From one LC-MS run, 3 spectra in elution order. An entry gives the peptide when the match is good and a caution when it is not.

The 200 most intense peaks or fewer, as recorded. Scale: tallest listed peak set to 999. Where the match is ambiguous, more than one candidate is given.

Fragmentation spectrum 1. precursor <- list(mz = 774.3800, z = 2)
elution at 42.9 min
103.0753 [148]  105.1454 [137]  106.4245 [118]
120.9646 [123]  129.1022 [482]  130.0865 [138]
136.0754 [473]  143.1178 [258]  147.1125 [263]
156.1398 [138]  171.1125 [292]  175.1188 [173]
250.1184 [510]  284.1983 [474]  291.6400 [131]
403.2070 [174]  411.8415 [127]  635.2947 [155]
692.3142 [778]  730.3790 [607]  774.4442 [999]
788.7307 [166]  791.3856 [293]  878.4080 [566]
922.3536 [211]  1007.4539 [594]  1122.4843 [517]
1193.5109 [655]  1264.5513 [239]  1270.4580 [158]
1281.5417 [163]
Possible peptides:
  GILAADESVGTM(+57.02)GNR	50%
  none of these	50%
Assigned peaks: 143.1178 a2; 171.1125 b2; 175.1188 y1; 284.1983 b3; 635.2947 y5; 692.3142 y6; 791.3856 y7; 878.4080 y8; 1007.4539 y9; 1122.4843 y10; 1193.5109 y11; 1264.5513 y12

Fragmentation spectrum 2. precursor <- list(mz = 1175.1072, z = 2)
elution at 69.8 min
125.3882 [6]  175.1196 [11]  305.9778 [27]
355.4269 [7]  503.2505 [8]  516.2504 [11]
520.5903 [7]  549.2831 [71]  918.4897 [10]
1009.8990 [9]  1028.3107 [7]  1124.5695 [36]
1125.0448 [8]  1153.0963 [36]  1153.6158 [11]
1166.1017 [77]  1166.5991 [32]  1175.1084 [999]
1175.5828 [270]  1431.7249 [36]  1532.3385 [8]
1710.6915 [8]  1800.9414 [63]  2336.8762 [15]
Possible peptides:
  (+26.02)-LTGM(+15.99)AFRVPTANVSVVDLTC(+57.02)R	35%
  none of these	65%
Assigned peaks: 175.1196 y1; 516.2504 b5; 549.2831 y4; 918.4897 b8; 1166.1017 precursor-H2O++; 1166.5991 precursor-H2O++ M+1; 1175.1084 precursor++; 1431.7249 y13; 1800.9414 b17

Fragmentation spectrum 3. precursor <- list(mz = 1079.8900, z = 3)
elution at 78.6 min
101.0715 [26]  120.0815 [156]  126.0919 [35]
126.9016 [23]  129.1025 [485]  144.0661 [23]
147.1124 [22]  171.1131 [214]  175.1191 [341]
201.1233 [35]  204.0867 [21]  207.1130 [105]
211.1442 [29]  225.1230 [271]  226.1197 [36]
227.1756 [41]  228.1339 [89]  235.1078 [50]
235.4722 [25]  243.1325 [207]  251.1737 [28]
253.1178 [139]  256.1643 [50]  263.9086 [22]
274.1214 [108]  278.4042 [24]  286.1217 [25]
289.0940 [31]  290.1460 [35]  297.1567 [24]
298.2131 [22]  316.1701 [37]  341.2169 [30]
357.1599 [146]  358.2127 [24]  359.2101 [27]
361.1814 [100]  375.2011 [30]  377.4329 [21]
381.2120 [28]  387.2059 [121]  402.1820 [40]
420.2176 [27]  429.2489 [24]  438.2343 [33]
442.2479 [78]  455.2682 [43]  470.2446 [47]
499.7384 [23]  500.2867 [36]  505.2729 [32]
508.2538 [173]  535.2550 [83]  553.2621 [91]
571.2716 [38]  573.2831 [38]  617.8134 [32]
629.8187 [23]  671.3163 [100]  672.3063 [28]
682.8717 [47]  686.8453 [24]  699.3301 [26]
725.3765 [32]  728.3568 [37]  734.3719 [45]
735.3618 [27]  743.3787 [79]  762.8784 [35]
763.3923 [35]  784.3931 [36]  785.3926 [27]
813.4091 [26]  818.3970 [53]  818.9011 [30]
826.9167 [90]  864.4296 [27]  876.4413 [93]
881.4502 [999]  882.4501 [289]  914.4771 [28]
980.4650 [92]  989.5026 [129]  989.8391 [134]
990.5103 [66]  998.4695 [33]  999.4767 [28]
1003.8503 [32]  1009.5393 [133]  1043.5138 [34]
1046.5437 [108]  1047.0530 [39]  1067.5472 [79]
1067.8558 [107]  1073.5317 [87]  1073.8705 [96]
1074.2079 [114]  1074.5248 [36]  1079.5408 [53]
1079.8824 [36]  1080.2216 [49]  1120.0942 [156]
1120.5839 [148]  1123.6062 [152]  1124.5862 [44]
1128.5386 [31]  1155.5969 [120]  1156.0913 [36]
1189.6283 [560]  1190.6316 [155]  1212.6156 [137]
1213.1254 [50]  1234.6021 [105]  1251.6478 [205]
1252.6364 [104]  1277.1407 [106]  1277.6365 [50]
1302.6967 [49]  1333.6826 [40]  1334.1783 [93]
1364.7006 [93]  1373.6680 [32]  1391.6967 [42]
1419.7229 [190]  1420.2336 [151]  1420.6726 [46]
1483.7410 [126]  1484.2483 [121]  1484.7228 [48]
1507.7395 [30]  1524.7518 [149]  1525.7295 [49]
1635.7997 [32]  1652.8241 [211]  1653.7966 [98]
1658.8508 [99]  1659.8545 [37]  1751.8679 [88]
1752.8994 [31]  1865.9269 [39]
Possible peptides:
  LNEAAAGLNQAATELVQASRGTPQDLARASGR via the M+1 peak	25%
  DTDEADLVLAKEANVKC(+57.02)PQIVIAFYEER via the M+1 peak	20%
  none of these	55%
Different peptides fit this precursor.
Assigned peaks (best match): 101.0715 Imm-Q; 175.1191 y1; 228.1339 b2; 553.2621 b6-NH3; 763.3923 y15-NH3++; 826.9167 y16-H2O++; 1003.8503 y30+++; 1124.5862 b12; 1334.1783 y26++; 1752.8994 y17-NH3

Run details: organism=Homo sapiens. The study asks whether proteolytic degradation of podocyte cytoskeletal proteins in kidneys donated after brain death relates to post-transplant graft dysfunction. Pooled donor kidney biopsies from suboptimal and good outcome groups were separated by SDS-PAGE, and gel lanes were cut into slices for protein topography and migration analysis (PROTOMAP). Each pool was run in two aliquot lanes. The sample: run type: fraction series; material: kidney cortex biopsy, pooled; fraction: gel slice 16. Digestion of the proteins employed trypsin. Data were collected on Q Exactive HF.